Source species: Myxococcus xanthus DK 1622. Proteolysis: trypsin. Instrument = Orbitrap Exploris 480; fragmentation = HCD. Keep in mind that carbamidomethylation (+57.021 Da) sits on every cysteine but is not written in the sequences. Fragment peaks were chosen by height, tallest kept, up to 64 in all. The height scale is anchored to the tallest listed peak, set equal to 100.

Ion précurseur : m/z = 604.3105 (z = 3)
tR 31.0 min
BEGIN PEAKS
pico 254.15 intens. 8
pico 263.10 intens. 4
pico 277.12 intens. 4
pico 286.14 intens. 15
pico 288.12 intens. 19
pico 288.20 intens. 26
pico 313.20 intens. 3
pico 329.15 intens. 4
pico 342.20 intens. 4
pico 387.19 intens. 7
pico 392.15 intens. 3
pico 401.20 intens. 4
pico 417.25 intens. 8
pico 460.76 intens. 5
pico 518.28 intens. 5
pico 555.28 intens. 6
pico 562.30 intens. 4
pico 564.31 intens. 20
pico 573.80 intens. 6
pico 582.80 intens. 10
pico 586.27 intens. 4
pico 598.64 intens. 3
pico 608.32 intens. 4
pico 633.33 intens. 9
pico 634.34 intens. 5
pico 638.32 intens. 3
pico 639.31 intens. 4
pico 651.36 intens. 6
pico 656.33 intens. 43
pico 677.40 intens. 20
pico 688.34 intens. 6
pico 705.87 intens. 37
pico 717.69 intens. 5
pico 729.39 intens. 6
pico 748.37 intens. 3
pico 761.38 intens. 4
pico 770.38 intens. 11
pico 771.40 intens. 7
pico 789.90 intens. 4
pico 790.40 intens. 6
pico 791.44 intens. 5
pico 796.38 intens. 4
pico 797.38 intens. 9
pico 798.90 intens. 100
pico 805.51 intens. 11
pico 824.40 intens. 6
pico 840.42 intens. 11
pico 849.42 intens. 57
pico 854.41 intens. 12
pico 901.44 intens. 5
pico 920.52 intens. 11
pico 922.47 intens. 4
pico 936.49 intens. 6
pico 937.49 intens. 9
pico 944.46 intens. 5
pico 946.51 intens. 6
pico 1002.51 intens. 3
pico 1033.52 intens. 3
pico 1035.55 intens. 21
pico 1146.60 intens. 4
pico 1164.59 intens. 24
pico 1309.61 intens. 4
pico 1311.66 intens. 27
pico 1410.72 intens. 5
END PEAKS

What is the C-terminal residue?
Residue: arginine (R).

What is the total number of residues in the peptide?
It has 15 residues.

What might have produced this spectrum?
#1 LTGEVFEDDKLFELR 0.99

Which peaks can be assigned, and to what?
254.15 (b3-H2O), 277.12 (int(FE)), 286.14 (int(GEV)), 288.12 (int(TGE)), 288.20 (y2), 392.15 (int(FED)), 401.20 (b4), 417.25 (y3), 460.76 (y7²⁺), 518.28 (y8²⁺), 564.31 (y4), 582.80 (y9²⁺), 598.64 (prec-NH3³⁺), 656.33 (y10²⁺), 677.40 (y5), 705.87 (y11²⁺), 770.38 (y12²⁺), 789.90 (y13-H2O²⁺), 790.40 (y13-H2O²⁺+i), 798.90 (y13²⁺), 840.42 (y14-H2O²⁺), 849.42 (y14²⁺), 920.52 (y7), 1035.55 (y8), 1164.59 (y9), 1311.66 (y10), 1410.72 (y11)
Probable co-eluting peptide: VGRPGPSLGDVCTLVMHAASASAR/4 at m/z 603.06, with 313.20 (b3), 562.30 (y6), 633.33 (y7), 651.36 (b7), 936.49 (b10)